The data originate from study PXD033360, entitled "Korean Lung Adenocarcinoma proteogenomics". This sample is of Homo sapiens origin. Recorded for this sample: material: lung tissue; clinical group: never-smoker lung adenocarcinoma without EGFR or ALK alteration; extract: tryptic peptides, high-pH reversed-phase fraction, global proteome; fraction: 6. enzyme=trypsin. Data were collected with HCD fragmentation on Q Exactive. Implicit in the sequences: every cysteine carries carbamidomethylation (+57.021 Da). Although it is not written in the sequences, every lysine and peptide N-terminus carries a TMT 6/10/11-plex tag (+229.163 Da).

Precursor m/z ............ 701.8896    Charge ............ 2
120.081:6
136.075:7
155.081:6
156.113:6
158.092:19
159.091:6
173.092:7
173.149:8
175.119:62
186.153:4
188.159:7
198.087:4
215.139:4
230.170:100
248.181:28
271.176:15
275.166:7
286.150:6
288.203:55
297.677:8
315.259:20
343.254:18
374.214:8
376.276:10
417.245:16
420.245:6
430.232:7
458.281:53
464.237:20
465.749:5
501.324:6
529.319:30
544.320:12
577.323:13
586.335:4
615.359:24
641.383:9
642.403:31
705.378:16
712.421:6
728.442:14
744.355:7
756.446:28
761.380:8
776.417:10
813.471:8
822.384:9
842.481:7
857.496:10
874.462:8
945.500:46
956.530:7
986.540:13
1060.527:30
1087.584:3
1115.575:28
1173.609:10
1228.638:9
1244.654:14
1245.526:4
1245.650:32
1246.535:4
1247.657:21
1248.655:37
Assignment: IDALNTEELR (firm)
Chemical formula: C57[13C]4H104N15[15N]O21; Precursor error: -1.4 ppm; Backbone bonds with an ion: 9 of 9; Protein's organism: Homo sapiens; Observed mass: 1401.765 Da; Residues whose order the peaks leave open: none
Matched peaks: 158.092 y1-NH3; 175.119 y1; 230.170 intact tag; 271.176 y2-NH3; 288.203 y2; 315.259 a1; 343.254 b1; 417.245 y3; 458.281 b2; 501.324 a3; 529.319 b3; 642.403 b4; 744.355 y6-NH3; 756.446 b5; 761.380 y6; 857.496 b6; 874.462 y7; 945.500 y8; 986.540 b7; 1060.527 y9; 1087.584 a8; 1115.575 b8